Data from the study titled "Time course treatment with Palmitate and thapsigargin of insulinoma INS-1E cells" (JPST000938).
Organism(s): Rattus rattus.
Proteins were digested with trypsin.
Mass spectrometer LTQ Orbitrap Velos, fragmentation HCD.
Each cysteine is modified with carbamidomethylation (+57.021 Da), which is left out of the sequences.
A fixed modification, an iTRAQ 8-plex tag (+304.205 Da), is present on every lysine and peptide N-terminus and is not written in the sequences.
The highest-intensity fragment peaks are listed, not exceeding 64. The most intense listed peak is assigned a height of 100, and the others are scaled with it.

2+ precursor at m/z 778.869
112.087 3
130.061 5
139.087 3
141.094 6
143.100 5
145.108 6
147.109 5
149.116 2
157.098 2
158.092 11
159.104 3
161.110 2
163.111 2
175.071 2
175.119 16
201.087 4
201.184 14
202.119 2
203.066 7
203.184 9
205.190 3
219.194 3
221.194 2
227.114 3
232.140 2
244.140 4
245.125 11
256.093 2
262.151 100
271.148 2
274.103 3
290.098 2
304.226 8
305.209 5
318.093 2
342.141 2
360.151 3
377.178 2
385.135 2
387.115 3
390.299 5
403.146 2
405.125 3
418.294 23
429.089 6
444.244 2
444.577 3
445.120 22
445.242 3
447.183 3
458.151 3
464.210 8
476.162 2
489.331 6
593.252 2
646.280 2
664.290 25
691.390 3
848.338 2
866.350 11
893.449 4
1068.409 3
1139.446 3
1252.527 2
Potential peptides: {"LASDSDAESDSR": 0.99}
Modifications: only the fixed ones | Elemental formula: C54[13C]7H101N18[15N]O28 | Calculated monoisotopic mass: 1555.7269 Da | Source protein: MAP kinase-activating death domain protein (Madd, O08873) | Protein positions: 815-826 | Residues whose order the peaks leave open: S3-D4, S5-D6
Identified fragments: 262.151 -> y2 | 664.290 -> y6 | 418.294 -> b1 | 175.119 -> y1 | 245.125 -> y2-NH3 | 866.350 -> y8 | 158.092 -> y1-NH3 | 464.210 -> y4 | 203.066 -> int(SD) | 489.331 -> b2 | 390.299 -> a1 | 305.209 -> cleaved tag | 893.449 -> b6 | 244.140 -> y2-H2O | 201.087 -> int(AE) | 1139.446 -> y11 | 112.087 -> imm R-NH3 | 274.103 -> int(ASD) | 447.183 -> y4-NH3 | 691.390 -> b4 | 1068.409 -> y10 | 360.151 -> y3-NH3 | 405.125 -> int(SDSD) | 175.071 -> int(SD-CO) | 403.146 -> int(SDAE) | 290.098 -> int(SDS) | 646.280 -> y6-H2O | 318.093 -> int(DSD) | 593.252 -> y5 | 377.178 -> y3 | 848.338 -> y8-H2O | 256.093 -> int(ASD-H2O)